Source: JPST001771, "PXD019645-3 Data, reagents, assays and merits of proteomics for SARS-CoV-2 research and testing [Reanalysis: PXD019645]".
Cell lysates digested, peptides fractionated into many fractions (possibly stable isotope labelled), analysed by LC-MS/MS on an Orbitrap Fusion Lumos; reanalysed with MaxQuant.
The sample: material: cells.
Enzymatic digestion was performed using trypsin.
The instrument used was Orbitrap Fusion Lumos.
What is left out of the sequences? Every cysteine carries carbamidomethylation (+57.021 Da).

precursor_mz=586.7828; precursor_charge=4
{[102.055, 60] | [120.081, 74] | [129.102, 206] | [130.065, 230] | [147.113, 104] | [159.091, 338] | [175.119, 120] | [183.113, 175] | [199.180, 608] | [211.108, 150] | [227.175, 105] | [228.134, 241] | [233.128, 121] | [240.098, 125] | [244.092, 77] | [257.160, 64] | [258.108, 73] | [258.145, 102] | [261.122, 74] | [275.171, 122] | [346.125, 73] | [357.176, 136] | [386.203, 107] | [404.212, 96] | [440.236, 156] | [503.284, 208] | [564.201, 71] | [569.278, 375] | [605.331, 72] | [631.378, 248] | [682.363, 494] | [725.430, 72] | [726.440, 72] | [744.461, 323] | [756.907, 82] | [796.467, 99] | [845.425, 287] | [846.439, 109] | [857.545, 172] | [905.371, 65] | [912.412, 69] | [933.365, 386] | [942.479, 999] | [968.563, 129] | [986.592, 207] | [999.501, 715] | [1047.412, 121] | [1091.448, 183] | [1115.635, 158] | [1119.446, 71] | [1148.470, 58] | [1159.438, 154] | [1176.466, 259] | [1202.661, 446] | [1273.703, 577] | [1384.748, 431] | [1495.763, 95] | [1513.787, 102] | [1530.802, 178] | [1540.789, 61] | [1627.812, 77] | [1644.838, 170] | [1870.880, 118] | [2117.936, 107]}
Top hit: LISCCRPASNWGPYLEQHR
Reliability: confident
PTMs: only the fixed ones; Precursor mass error: +0.9 ppm; Residues whose order the peaks leave open: S3-C4, C5-W11, Q17-H18
Fragment annotation: 102.055 [imm E], 159.091 [imm W], 175.119 [y(1)], 199.180 [a(2)], 227.175 [b(2)], 440.236 [y(3)], 564.201 [int(SCCR)], 569.278 [y(4)], 682.363 [y(5)], 845.425 [y(6)], 942.479 [y(7)], 999.501 [y(8)], 1870.880 [y(15)], 2117.936 [y(17)]